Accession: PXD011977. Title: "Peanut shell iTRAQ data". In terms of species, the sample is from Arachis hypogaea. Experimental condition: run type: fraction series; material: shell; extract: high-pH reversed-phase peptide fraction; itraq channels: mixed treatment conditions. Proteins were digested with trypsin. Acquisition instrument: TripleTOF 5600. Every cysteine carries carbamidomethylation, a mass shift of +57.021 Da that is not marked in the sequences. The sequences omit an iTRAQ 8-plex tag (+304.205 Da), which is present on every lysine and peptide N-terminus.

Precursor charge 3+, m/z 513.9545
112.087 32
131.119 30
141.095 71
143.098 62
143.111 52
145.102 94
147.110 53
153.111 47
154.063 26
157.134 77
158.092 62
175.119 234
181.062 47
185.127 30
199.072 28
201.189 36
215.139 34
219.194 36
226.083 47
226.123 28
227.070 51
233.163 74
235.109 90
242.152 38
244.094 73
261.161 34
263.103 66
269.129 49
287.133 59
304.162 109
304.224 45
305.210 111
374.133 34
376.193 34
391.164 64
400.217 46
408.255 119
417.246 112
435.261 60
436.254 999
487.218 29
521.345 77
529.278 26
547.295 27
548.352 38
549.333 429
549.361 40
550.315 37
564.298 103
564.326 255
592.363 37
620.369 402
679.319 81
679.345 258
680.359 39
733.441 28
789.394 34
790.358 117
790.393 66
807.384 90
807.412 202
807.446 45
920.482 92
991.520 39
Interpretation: MIALQDFIER
How sure: 99%
Mods: only the fixed ones | Molecular formula: C62[13C]7H114N17[15N]O19S | Theoretical neutral mass: 1538.8434 Da | Error: -1.1 ppm | Share of listed intensity explained: 65% | Bond coverage: 8 of 9 | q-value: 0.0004 | From protein: Carbamoyl phosphate synthase arginine-specific large chain, chloroplastic (Ahy_A08g039279, A0A445BW99) | Precursor neutral mass: 1538.842 Da | Order not shown by the fragments: D6-F7
Peak assignments: 175.119: y1 +R, 304.162: y2 +E, 417.246: y3 +I, 679.345: y5 +DF, 807.412: y6 +Q, 920.482: y7 +L, 991.520: y8 +A, 436.254: b1 +M, 549.333: b2 +I, 620.369: b3 +A, 158.092: y1-NH3, 287.133: y2-NH3, 400.217: y3-NH3, 547.295: y4-NH3, 789.394: y6-H2O, 408.255: a1, 521.345: a2, 157.134: int IA-CO, 185.127: int IA, 233.163: int FI-CO, 235.109: int DF-CO, 242.152: int LQ, 244.094: int QD, 261.161: int FI, 263.103: int DF, 391.164: int QDF, 112.087: imm R-NH3